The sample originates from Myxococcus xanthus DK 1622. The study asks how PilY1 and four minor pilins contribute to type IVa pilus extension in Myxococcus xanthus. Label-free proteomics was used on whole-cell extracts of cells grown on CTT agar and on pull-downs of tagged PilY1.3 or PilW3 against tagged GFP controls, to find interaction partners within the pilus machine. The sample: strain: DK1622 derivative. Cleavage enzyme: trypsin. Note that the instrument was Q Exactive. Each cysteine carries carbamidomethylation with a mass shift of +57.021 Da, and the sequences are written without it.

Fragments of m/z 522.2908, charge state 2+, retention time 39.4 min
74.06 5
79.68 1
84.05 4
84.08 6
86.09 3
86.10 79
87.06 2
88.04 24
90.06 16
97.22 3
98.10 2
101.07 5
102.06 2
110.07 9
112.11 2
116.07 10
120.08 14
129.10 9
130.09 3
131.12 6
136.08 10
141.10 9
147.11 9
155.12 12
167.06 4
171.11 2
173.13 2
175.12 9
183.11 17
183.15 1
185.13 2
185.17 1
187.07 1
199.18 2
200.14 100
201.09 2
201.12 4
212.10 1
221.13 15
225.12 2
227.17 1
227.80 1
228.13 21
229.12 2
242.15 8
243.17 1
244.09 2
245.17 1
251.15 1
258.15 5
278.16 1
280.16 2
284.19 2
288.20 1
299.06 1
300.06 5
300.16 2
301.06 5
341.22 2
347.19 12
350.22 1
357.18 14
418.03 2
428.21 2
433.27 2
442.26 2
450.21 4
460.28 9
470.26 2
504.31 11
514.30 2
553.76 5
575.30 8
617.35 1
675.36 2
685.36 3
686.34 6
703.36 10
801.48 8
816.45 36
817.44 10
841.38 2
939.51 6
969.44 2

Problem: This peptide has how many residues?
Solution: The peptide has 9 residues.

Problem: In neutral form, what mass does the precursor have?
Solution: Mass (neutral) 1042.567 Da, computed as (m/z − 1.00728) × 2.

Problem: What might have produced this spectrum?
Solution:
* NILQDIAEK, probability 99%

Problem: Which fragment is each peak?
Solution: 200.14: a2, 86.10: imm. L/I, 816.45: y7, 88.04: imm. D, 228.13: b2, 357.18: int LQD, 347.19: y3, 703.36: y6, 129.10: y1-H2O, 460.28: y4, 147.11: y1, 575.30: y5, 242.15: int LQ, 686.34: y6-NH3, 84.08: imm. K-NH3, 101.07: imm. Q, 258.15: y2-H2O, 84.05: imm. E-H2O, 201.12: int DI-CO, 130.09: y1-NH3, 685.36: y6-H2O, 341.22: b3, 102.06: imm. E, 470.26: int ILQD, 244.09: int QD, 428.21: int QDIA, 87.06: a1, 229.12: int DI, 201.09: int AE, 199.18: int IL-CO, 300.16: int DIA, 185.13: int IA, 227.17: int IL

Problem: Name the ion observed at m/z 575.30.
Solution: Assignment for m/z 575.30: y5, i.e. the last 5 residues (DIAEK), charge 1+.

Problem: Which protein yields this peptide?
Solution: FHA domain/tetratricopeptide repeat protein (MXAN_3108, Q1D7R2), residues 650 to 658.

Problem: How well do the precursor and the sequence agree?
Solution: Referenced to the computed m/z of 522.2902, the error is +1.1 ppm.